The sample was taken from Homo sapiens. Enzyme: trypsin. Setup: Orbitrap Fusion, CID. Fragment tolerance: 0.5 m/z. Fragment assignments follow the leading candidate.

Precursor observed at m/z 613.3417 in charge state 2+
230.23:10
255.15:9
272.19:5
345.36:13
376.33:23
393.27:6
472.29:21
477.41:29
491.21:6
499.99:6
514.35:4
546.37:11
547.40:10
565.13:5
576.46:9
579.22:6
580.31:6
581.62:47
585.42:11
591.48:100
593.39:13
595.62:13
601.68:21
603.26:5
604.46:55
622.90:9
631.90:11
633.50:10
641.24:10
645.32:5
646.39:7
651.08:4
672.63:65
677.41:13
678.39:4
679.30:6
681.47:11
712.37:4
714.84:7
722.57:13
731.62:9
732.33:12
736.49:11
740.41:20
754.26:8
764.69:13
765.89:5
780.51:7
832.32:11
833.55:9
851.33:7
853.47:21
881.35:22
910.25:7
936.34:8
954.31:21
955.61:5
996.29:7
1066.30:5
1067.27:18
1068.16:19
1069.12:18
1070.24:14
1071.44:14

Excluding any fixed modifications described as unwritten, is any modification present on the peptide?
Yes - a TMT 6/10/11-plex tag on the N-terminus.

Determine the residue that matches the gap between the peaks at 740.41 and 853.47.
A difference of 113.06 is observed; it matches leucine or isoleucine (L/I), residue mass 113.08.

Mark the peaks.
y2-NH3+ 255.15, y2+ 272.19, b1+ 345.36, b3+ 593.39, precursor-H2O++ 604.46, y5+ 633.50, a4+ 712.37, b4+ 740.41, y6+ 780.51, b5+ 853.47, y7+ 881.35

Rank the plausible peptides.
[TMT6plex]-DTFFLTPR (confidence 0.99)

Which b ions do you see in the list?
b1, b3, b4 and b5.

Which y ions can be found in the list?
y2, y5, y6 and y7.

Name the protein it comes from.
N-acetyl-beta-glucosaminyl-glycoprotein 4-beta-N-acetylgalactosaminyltransferase 1 (B4GALNT4, Q76KP1), residues 324 to 331.